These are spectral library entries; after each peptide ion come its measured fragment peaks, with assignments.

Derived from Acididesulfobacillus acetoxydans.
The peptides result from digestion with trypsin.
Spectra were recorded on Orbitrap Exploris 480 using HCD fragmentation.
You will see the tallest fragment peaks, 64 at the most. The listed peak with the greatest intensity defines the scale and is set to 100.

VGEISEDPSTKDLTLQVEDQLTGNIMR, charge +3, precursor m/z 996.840
101.072,10.0 imm. Q
102.056,8.3 imm. E
129.103,7.1 a2
157.098,18.2 b2
175.120,18.2 y1
187.073,7.6 internal GE
215.140,10.4 internal LT
242.151,13.5 internal LQ
286.141,69.2 b3
300.157,12.7 internal GEI
306.161,21.8 y2
343.200,7.3 internal TLQ
371.231,20.5 a4
399.226,25.0 b4
419.245,10.5 y3
445.196,7.1 internal ISED
484.207,7.4
533.289,12.8 y4
590.311,57.2 y5
615.304,9.7 b6
629.797,9.4 b12++
642.347,7.8 internal PSTKDL
691.360,95.3 y6
693.355,12.7 y12-H2O++
712.315,8.4 b7-H2O
727.857,19.2 b14-H2O++
730.330,40.3 b7
736.864,14.7 b14++
743.398,13.7
784.402,9.5 b15-H2O++
784.902,10.3 b15-H2O++ 13C
793.408,8.3 b15++
804.444,48.6 y7
856.484,15.6
857.444,22.6
857.936,14.2
906.972,8.6 b17++
915.475,12.7 y8-NH3
932.503,41.7 y8
971.504,8.0
984.542,18.3
1047.532,62.1 y9
1083.610,7.7
1121.582,14.1 y20-NH3++
1130.100,38.6 y20++
1158.569,9.1 y10-H2O
1159.558,13.3 y10-NH3
1176.575,100.0 y10
1187.598,15.8 y21++
1258.597,12.9 b12
1275.644,61.2 y11
1287.141,7.0 y23-NH3++
1295.647,22.4 y23++
1315.651,7.4
1371.671,17.1 b13
1385.703,7.5 y12-H2O
1386.681,12.1 y12-NH3
1403.706,27.2 y12
1454.711,7.5 b14-H2O
1455.718,8.5 b14-H2O 13C
1472.723,15.1 b14
1516.801,8.5 y13
1585.807,13.6 b15
1714.862,7.0
ID confidence: almost certain

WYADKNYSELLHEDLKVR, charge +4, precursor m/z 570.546
102.055,9.3 imm. E
110.072,27.3 imm. H
119.082,11.2
129.103,47.1
130.066,9.6
132.082,17.2
136.076,100.0 imm. Y
147.113,9.6
159.092,57.3 imm. W
170.061,31.7
173.129,33.3
175.120,14.2 y1
185.129,22.8
201.124,20.3
235.109,9.6 internal YA
249.160,25.9
305.132,13.0
322.158,26.1 a2
364.191,12.1
448.757,33.7 y7++
471.570,13.6
471.904,14.7
505.296,17.4 y8++
515.371,12.6 y4
549.324,8.8
561.292,8.5
561.837,15.5 y9++
562.031,11.3
566.540,9.9
591.299,18.0
592.297,20.1
614.101,10.4
617.855,8.9 y10-NH3++
620.328,17.0 y15+++
626.359,15.8 y10++
630.393,11.2 y5
644.006,25.3 y16+++
669.877,39.0 y11++
678.375,8.7
679.375,11.8
680.371,16.5
692.690,9.9
693.015,11.7
698.363,45.4 y17+++
702.339,11.4
704.383,10.8
705.378,23.5
706.852,19.7
707.345,36.5
751.409,18.1 y12++
751.907,20.7 y12++ 13C
757.760,8.9
759.441,27.4 y6
761.334,11.1 b6-NH3
775.419,14.0
776.426,29.4
777.417,11.0
781.447,17.5
793.452,11.1
808.432,21.7 y13++
880.491,12.0
896.500,24.0 y7
938.478,12.2
939.478,29.0
ID confidence: almost certain